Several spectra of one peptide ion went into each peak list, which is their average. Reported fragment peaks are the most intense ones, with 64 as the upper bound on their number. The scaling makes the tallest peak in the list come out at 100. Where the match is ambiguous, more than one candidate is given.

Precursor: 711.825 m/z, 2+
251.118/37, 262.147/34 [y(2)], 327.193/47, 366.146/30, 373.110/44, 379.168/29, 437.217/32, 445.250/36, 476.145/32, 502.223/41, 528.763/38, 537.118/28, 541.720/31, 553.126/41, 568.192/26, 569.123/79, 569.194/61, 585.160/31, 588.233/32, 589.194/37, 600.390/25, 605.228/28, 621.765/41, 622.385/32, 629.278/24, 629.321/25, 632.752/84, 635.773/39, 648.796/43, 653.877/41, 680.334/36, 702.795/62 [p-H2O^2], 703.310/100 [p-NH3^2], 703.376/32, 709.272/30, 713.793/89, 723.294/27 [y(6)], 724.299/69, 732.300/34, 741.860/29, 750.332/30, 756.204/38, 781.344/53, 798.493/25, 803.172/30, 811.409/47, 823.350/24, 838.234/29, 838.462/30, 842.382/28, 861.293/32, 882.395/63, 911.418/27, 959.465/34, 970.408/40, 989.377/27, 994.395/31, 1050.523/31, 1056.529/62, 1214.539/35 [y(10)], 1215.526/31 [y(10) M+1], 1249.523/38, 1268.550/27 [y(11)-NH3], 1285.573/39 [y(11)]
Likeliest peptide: HAYNTLMNSESR
Conf.: 0.90
Elemental formula: C58H91N19O21S; Calculated monoisotopic mass: 1421.6358 Da; Matched intensity: 14%; Bond coverage: 4 of 11

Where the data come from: Species: Zea mays. Fragmentation type: CID.